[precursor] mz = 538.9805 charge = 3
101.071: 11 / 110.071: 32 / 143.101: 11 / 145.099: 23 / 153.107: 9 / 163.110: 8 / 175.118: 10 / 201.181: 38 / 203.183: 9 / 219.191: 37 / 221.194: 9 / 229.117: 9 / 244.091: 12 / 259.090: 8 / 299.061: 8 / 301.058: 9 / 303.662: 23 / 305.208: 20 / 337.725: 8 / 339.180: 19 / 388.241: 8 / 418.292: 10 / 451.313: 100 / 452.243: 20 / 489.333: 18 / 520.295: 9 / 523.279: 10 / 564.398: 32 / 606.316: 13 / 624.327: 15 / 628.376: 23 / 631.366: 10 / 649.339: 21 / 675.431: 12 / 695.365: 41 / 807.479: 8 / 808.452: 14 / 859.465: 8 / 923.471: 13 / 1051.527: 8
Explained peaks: y1 451.313, y2 564.398, y4 807.479, b1 452.243, b2 523.279, b3 624.327, b4 695.365, b5 808.452, b6 923.471, b7 1051.527, y3-NH3 675.431, b3-H2O 606.316, b4-CH4SO 631.366, int(LD) 229.117, int(DQ) 244.091, immonium Q 101.071, whole tag 305.208
Peptide: [+304.2054]-M[+15.9949]ATALDQLK[+304.2054] [0.99]
PTMs: an iTRAQ 8-plex tag on the N-terminus, oxidation on M1 and an iTRAQ 8-plex tag on K9
Precursor error: -4.7 ppm
Cleavages seen: 8 of 8
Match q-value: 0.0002
Protein's organism: Penaeus vannamei
Observed mass: 1613.920 Da
Order taken from the database: none

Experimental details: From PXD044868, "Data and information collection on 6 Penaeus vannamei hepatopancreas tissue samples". Sample species: Penaeus vannamei. Recorded for this sample: material: hepatopancreas; treatment: white spot syndrome virus infection; time: 12 h post infection. Enzyme: trypsin. Data acquired on Q Exactive HF.